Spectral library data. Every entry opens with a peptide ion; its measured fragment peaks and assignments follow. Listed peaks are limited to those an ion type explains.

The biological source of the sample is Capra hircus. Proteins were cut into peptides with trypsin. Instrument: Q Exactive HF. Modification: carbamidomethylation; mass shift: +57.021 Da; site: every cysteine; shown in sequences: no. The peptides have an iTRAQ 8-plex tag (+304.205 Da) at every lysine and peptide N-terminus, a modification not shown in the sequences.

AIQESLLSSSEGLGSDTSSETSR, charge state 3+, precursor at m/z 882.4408
101.07	149	Q immonium
175.12	304	y1
199.07	160	internal-ES-H2O
217.08	252	internal-ES
274.10	346	internal-SEG
305.21	209	intact tag
363.20	290	y3
376.24	809	b1
489.33	795	b2
617.39	486	b3
666.31	265	y6
746.43	357	b4
767.35	694	y7
815.46	592	b5-H2O
833.46	891	b5
928.53	225	b6-H2O
929.52	173	b6-NH3
946.55	844	b6
969.42	340	y9
1008.43	171	y10-H2O
1026.43	999	y10
1059.63	410	b7
1128.68	198	b8-H2O
1196.53	406	y12
ID confidence: 99%

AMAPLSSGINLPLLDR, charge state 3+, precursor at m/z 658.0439
104.05	67	M immonium
143.12	75	internal-GI-CO
171.11	36	internal-GI
175.12	400	y1
183.15	268	internal-PL-CO
200.14	68	internal-IN-CO
201.12	31	internal-LS
211.14	200	internal-PL
228.13	57	internal-IN
273.12	31	y2-NH3
285.15	56	internal-GIN
290.15	24	y2
298.18	66	y5-H2O^2
307.19	31	y5^2
324.23	64	internal-LPL
348.25	30	a1
376.25	451	b1
386.21	57	y3-NH3
403.23	60	y3
479.29	63	a2
507.29	493	b2
516.31	61	y4
550.33	113	a3
578.32	999	b3
596.35	87	y5-NH3
613.37	495	y5
726.46	116	y6
760.47	39	a5
788.46	124	b5
823.47	52	y7-NH3
840.50	212	y7
953.58	48	y8
1001.53	39	b8-H2O
1010.59	65	y9
1019.54	102	b8
1097.63	59	y10
1184.65	77	y11
ID confidence: 99%

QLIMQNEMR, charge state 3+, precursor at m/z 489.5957
101.07	117	Q immonium
102.06	35	E immonium
104.05	263	M immonium
112.09	39	R-NH3 immonium
158.09	102	y1-NH3
175.12	294	y1
226.08	34	internal-NE-H2O
244.09	43	internal-NE
260.11	59	internal-MQ
289.13	62	y2-NH3
306.16	154	y2
375.13	25	internal-NEM
405.27	83	a1
433.27	999	b1
435.20	32	y3
503.19	24	internal-MQNE
518.36	120	a2
532.22	47	y4-NH3
546.35	342	b2
549.24	101	y4
659.29	34	y5-H2O
659.44	52	b3
660.28	78	y5-NH3
677.30	157	y5
791.32	27	y6-NH3
808.34	284	y6
921.43	57	y7
ID confidence: 99%

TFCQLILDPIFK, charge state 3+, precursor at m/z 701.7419
101.07	286	Q immonium
133.04	261	C(cam) immonium
183.15	858	internal-PI-CO
211.14	278	internal-PI
406.26	362	b1
451.32	629	y1
553.33	677	b2
598.39	914	y2
711.48	270	y3
808.52	647	y4
841.42	999	b4
954.50	638	b5
ID confidence: 99%